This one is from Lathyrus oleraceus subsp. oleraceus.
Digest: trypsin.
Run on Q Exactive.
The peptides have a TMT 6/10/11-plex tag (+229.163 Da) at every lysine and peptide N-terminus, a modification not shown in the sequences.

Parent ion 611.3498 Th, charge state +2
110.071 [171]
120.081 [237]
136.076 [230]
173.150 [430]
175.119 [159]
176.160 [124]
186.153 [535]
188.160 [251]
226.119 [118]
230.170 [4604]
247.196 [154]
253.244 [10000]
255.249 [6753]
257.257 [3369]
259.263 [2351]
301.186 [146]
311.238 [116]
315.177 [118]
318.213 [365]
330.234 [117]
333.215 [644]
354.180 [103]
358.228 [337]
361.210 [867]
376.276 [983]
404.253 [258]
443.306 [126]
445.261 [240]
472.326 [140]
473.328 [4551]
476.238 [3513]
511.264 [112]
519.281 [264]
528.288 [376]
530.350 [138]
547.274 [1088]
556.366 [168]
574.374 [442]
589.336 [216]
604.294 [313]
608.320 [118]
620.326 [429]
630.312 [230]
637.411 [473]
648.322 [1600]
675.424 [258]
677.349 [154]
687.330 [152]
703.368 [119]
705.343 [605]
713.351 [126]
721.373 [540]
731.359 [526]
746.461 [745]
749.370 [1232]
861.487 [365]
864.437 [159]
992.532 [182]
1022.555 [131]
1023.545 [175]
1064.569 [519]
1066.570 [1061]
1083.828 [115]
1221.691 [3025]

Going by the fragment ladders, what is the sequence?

Neutral precursor mass: 1220.685 Da, from m/z 611.3498 at charge 2+.

y series read C-terminus first; origin at water plus a proton (19.018):
y1 376.276: +357.258 = K(+229.16)
y2 473.328: +97.052 = P
y3 574.374: +101.046 = T
y4 675.424: +101.050 = T
y5 746.461: +71.037 = A
y6 861.487: +115.026 = D
MH+ - last y ion: 360.21 = M with the terminal +229.16

b series, reading in from the N-terminus, initial value a proton (1.007):
b1 361.210: +360.203 = M with the terminal +229.16
b2 476.238: +115.028 = D
b3 547.274: +71.036 = A
b4 648.322: +101.048 = T
b5 749.370: +101.048 = T
MH+ minus water minus the last b ion: 454.31 = a gap that fits K(+229.16) + P (order open)

For the matched peptide, MDATTPK, the calculated mass is 1220.684 Da.

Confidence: 0.99
Peak annotations:
230.17: whole tag
473.33: y2
476.24: b2
1221.69: p
648.32: b4
749.37: b5
547.27: b3
376.28: y1
361.21: b1
746.46: y5
333.22: a1
721.37: a5
731.36: b5-18
574.37: y3
620.33: a4
861.49: y6
519.28: a3
675.42: y4
630.31: b4-18
556.37: y3-18